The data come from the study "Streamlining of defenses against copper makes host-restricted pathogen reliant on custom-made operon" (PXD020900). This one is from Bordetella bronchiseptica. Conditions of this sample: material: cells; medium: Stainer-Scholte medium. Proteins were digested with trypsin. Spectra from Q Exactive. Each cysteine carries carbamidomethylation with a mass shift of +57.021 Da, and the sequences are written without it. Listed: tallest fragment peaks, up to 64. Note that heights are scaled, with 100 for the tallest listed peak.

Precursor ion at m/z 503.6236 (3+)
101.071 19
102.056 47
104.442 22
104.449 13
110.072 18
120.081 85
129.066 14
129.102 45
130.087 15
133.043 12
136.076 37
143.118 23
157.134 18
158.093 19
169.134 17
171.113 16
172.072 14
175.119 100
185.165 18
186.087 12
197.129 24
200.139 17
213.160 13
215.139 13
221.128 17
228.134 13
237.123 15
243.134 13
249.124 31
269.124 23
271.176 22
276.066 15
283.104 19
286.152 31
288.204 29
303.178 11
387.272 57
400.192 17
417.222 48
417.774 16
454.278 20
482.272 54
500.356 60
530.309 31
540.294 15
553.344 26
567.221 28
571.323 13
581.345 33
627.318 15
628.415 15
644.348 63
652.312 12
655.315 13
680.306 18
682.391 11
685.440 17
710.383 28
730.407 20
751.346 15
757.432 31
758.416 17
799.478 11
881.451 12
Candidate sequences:
* ERPVVENGQIVIR, probability 99%
Modifications: none; Calculated mass: 1507.8471 Da; Error: +1.3 ppm; Intensity explained: 40%; Cleavages seen: 10 of 12; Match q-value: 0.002; From protein: Dihydrolipoyllysine-residue succinyltransferase (L490_3436, A0ABR4REN2); Precursor neutral mass: 1507.849 Da
Annotation: y1 = 175.12; y2 = 288.20; y3 = 387.27; y4 = 500.36; y5 = 628.42; y6 = 685.44; y7 = 799.48; b2 = 286.15; b4 = 482.27; b5 = 581.35; b6 = 710.38; b8 = 881.45; y1-NH3 = 158.09; y2-NH3 = 271.18; b2-NH3 = 269.12; a1 = 102.06; a4 = 454.28; a5 = 553.34; a6 = 682.39; imm. Q = 101.07